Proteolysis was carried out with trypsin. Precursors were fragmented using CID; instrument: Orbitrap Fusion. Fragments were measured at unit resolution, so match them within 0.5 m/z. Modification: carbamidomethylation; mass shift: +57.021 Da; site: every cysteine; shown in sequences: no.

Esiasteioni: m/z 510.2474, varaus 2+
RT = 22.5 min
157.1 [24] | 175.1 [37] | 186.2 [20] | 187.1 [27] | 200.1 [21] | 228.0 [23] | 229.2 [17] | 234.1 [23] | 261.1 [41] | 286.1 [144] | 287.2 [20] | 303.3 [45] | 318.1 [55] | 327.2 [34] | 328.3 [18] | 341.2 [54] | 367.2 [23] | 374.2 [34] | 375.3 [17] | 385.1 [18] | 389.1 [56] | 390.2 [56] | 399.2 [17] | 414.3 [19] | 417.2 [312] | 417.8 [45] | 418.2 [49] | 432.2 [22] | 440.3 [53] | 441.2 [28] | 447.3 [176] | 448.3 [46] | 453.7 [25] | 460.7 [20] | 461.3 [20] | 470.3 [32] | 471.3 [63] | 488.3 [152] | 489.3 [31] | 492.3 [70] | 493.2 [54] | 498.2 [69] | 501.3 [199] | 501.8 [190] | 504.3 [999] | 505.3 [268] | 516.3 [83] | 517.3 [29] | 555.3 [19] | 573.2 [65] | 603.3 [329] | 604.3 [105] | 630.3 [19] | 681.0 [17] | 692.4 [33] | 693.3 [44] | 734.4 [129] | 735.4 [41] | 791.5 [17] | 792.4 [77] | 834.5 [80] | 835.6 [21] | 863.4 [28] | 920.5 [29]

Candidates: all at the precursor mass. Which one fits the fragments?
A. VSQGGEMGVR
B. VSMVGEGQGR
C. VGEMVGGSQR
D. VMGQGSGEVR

It's C: VGEMVGGSQR. Match counts for b and y ions: 5 for A, 7 for B, 18 for C and 4 for D.

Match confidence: 99%
Ion assignments: y1 = 175.1, y2 = 303.3, y3 = 390.2, y4 = 447.3, y5 = 504.3, y6 = 603.3, y7 = 734.4, y8 = 863.4, y9 = 920.5, b3 = 286.1, b4 = 417.2, b5 = 516.3, b6 = 573.2, b7 = 630.3, b4-H2O = 399.2, b5-H2O = 498.2, b6-H2O = 555.3, a4 = 389.1, a5 = 488.3, parent-H2O(2+) = 501.3, y4 13C = 448.3, y5 13C = 505.3, b5 13C = 517.3, y6 13C = 604.3, y7 13C = 735.4